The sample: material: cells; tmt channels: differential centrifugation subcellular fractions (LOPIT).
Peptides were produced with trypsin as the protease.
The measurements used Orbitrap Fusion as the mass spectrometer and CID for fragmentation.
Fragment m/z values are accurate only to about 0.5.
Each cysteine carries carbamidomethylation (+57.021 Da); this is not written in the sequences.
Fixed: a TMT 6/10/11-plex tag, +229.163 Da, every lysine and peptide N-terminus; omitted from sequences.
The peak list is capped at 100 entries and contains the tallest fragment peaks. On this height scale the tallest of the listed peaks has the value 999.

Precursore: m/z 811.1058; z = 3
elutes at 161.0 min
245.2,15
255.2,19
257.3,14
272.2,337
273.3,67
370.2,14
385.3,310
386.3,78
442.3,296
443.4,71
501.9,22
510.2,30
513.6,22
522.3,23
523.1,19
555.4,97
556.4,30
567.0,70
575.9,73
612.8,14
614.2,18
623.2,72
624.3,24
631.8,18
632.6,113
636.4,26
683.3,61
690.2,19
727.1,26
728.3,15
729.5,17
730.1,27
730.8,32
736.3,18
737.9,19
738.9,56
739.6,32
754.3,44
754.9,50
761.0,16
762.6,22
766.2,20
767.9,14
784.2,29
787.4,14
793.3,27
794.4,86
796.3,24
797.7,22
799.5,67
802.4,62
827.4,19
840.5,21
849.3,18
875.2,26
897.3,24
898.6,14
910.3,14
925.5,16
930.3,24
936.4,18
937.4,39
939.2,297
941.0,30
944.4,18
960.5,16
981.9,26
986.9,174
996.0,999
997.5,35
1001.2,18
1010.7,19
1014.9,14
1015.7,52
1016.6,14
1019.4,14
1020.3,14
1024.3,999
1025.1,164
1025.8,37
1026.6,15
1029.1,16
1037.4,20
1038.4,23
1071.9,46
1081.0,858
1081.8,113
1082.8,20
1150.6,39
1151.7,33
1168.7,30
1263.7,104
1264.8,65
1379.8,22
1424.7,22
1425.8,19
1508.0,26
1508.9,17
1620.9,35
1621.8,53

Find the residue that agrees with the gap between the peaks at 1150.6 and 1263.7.
They sit 113.1 apart, and that matches leucine or isoleucine (L/I) (residue mass 113.1).

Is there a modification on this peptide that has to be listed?
No, nothing to report.

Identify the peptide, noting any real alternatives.
* YETPESTLIDELQQIGLPR	confident

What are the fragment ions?
- 272.2: y(2)
- 385.3: y(3)
- 386.3: y(3)+i
- 442.3: y(4)
- 443.4: y(4)+i
- 522.3: b(2)
- 555.4: y(5)
- 556.4: y(5)+i
- 632.6: b(9)²⁺ or y(11)-H2O²⁺
- 794.4: y(7)-NH3
- 875.2: b(13)²⁺
- 939.2: b(14)²⁺
- 986.9: b(15)-H2O²⁺ or b(15)-NH3²⁺
- 996.0: b(15)²⁺
- 1024.3: b(16)²⁺
- 1081.0: b(17)²⁺
- 1150.6: b(8)
- 1168.7: y(10)
- 1263.7: b(9)
- 1620.9: b(12)

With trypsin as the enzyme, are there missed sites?
No, none.

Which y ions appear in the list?
y2, y3, y4, y5 and y10.